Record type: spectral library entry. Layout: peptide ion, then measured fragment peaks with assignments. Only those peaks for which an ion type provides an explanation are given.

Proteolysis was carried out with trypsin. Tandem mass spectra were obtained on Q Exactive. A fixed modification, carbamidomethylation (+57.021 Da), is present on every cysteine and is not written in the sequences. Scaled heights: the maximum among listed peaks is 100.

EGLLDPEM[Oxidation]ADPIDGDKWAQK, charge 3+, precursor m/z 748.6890
101.072	4	imm Q
102.056	13	a1
129.103	43	y1-H2O
130.086	11	y1-NH3
147.113	21	y1
159.077	10	a2
159.091	10	imm W
169.061	21	b2-H2O
185.092	13	internal-DP-CO
187.072	73	b2
199.108	20	internal-PE-CO
201.124	7	internal-LD-CO
213.087	17	internal-DP
219.080	14	internal-M[Oxidation]A
227.104	33	internal-PE
229.118	8	internal-LD
257.161	6	y2-H2O
258.145	12	y2-NH3
272.163	4	a3
275.173	4	y2
282.144	15	b3-H2O
300.157	30	b3
326.172	7	internal-LDP
334.107	12	internal-M[Oxidation]AD
342.130	14	internal-DPE
346.208	16	y3
374.140	26	internal-PEM[Oxidation]
498.219	6	internal-PIDGD
532.287	16	y4
560.203	59	internal-PEM[Oxidation]AD
626.314	11	internal-PIDGDK
660.385	9	y5
801.356	5	y14-H2O++
832.427	26	y7
947.459	24	y8
1060.551	5	y9
1157.596	100	y10
Reliability: very high

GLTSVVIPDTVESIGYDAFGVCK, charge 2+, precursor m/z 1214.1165
129.103	9	y1-H2O
143.118	22	a2
171.113	32	b2
187.108	19	internal-SV
213.088	13	internal-PD
254.151	21	b3-H2O
268.167	15	internal-SVV-H2O
270.145	34	internal-TSV-H2O
272.161	31	b3
286.177	14	internal-SVV
288.157	12	internal-TSV
296.126	18	internal-PDT-H2O
307.145	59	y2
314.136	30	internal-PDT
341.183	48	b4-H2O
359.193	9	b4
387.228	10	internal-TSVV
413.203	11	internal-PDTV
430.268	15	a5
440.252	87	b5-H2O
458.263	41	b5
463.235	36	y4
529.337	15	a6
539.322	61	b6-H2O
542.248	28	internal-PDTVE
557.331	32	b6
610.305	21	y5
629.276	17	internal-PDTVES
681.342	55	y6
796.371	32	y7
959.432	18	y8
1016.456	76	y9
1129.531	14	y10
1216.574	33	y11
1345.615	12	y12
1545.718	9	y14
1757.819	100	y16
Reliability: very high